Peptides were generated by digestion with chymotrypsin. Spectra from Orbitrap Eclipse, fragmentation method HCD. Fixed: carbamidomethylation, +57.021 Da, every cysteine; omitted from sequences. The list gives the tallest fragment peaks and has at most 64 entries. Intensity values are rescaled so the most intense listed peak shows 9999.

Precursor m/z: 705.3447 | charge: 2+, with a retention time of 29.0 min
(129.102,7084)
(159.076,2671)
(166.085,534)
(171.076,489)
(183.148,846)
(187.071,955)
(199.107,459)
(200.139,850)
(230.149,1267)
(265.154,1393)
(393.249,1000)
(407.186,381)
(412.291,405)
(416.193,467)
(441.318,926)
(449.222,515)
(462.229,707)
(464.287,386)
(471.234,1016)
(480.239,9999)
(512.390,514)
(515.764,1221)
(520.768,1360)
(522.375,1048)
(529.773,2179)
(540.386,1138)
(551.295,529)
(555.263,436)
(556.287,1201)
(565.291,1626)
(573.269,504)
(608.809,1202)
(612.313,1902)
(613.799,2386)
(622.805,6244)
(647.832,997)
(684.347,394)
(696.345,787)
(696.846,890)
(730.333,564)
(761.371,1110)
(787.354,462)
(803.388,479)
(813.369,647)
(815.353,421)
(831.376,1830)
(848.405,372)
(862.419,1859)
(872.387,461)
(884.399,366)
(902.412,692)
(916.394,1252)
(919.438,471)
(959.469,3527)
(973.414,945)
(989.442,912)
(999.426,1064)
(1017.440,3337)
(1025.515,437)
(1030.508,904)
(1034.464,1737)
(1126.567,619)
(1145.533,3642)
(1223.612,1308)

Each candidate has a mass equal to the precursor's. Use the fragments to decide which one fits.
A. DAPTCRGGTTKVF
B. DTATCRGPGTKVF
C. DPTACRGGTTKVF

Which one? A, DAPTCRGGTTKVF.

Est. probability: 99%
Fragment ions:
a2	159.076
y1	166.085
b2	187.071
y2	265.154
y3	393.249
b11^2	573.269
y11^2	612.313
b12-H2O^2	613.799
b12^2	622.805
y12^2	647.832
precursor-H2O^2	696.345
precursor-H2O^2+i	696.846
a8	787.354
b8	815.353
b9	916.394
a10	989.442
b10-H2O	999.426
b10	1017.440
y9	1025.515
y10	1126.567
b11	1145.533
y11	1223.612